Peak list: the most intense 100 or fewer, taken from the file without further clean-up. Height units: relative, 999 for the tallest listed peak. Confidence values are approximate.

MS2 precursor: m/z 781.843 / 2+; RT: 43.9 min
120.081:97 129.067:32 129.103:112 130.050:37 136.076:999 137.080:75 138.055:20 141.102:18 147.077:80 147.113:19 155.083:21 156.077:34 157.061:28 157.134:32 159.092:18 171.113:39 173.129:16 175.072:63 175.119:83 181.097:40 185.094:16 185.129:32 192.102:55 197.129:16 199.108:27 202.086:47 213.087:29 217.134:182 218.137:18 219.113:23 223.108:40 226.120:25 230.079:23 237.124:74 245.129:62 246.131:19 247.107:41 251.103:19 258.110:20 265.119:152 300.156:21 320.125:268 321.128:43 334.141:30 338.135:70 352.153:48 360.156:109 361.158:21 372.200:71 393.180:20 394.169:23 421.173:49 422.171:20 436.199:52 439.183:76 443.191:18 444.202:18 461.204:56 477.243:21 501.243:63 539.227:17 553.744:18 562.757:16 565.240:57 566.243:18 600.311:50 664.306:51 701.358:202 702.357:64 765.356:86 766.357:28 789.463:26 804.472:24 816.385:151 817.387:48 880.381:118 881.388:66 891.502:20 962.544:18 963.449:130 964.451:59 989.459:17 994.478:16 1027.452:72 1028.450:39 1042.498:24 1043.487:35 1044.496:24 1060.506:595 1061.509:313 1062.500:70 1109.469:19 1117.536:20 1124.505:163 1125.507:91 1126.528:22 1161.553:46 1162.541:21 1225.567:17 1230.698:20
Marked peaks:
  175.12 y1+ +R
  436.20 y3+ +NM[+15.9949]
  565.24 y4+ +E
  664.31 y5+ +V
  765.36 y6+ +T
  880.38 y7+ +D
  1027.45 y8+ +F
  1124.51 y9+ +P
  562.76 y9++
  175.07 b2+ +SS
  338.14 b3+ +Y
  439.18 b4+ +T
  372.20 y3-CH4SO+
  501.24 y4-CH4SO+
  600.31 y5-CH4SO+
  701.36 y6-CH4SO+
  816.39 y7-CH4SO+
  963.45 y8-CH4SO+
  1060.51 y9-CH4SO+
  1161.55 y10-CH4SO+
  157.06 b2-H2O+
  320.13 b3-H2O+
  421.17 b4-H2O+
  147.08 a2+
  171.11 internal TP-CO
  181.10 internal TP-H2O
  199.11 internal TP
  217.13 internal PF-CO
  223.11 internal SY-CO
  237.12 internal YT-CO
  245.13 internal PF
  247.11 internal YT-H2O
  251.10 internal SY
  265.12 internal YT
  334.14 internal SYT-H2O
  352.15 internal SYT
  360.16 internal PFD
  461.20 internal TPFD
  120.08 immonium F
  136.08 immonium Y
  137.08 immonium Y isotope
  218.14 internal PF-CO isotope
  246.13 internal PF isotope
  321.13 b3-H2O+ isotope
  361.16 internal PFD isotope
  566.24 y4+ isotope
  702.36 y6-CH4SO+ isotope
  766.36 y6+ isotope
  817.39 y7-CH4SO+ isotope
  881.39 y7+ isotope
  964.45 y8-CH4SO+ isotope
  1028.45 y8+ isotope
  1061.51 y9-CH4SO+ isotope
  1125.51 y9+ isotope
Proposed sequence: SSYTPFDTVENM[+15.9949]R (firm)
Modified residues: oxidation on M12
Intensity explained: 82%
Bonds covered: 10 of 12
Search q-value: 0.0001
Measured neutral mass: 1561.671 Da
Termini: one end was not made by the enzyme

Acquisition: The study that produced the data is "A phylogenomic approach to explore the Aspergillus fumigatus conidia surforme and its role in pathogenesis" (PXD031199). Sample conditions: material: conidial surface peptides (trypsin shaving); medium: potato dextrose agar. Digestion of the proteins employed trypsin. Recorded on Q Exactive HF.